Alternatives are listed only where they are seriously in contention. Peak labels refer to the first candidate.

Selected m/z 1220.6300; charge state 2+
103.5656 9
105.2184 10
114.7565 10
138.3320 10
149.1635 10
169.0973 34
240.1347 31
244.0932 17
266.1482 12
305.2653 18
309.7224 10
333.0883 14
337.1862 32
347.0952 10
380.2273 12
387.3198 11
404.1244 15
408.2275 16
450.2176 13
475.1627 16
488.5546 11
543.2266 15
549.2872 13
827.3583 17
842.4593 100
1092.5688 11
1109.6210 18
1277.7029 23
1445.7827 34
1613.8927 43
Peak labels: 169.0973 (internal AP), 240.1347 (internal APA), 244.0932 (internal DGA), 266.1482 (internal PAP), 333.0883 (b3), 337.1862 (internal PAAP), 404.1244 (b4), 450.2176 (y4), 549.2872 (y5), 827.3583 (b9), 842.4593 (y8), 1109.6210 (y11), 1277.7029 (y13), 1445.7827 (y15), 1613.8927 (y17)
Putative peptide: C[+57.0215]DGALAPAAPAPAPAPVAPPVVSSEK (prob. 0.90)
PTMs: carbamidomethylation on C1; Monoisotopic mass: 2439.2468 Da; Precursor error: -0.6 ppm; Share of listed intensity explained: 70%; Backbone bonds with an ion: 9 of 25; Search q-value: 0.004; From protein: OmpA family protein (H16_A0788, Q0KDI6); Organism: Cupriavidus necator; Measured neutral mass: 2439.245 Da; Termini: one end was not made by the enzyme; Order taken from the database: C1-G3, L5-A9, P10-A11, P12-A13, P14-A15, P16-A18, P19-V21, S23-K26

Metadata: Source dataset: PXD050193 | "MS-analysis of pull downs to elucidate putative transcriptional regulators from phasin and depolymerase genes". The sample was sourced from Cupriavidus necator H16. Proteolysis: trypsin. Mass spectrometer: Q Exactive HF. Peaks come from MaxQuant's processed lists, in which most multiply charged fragments are given as 1+.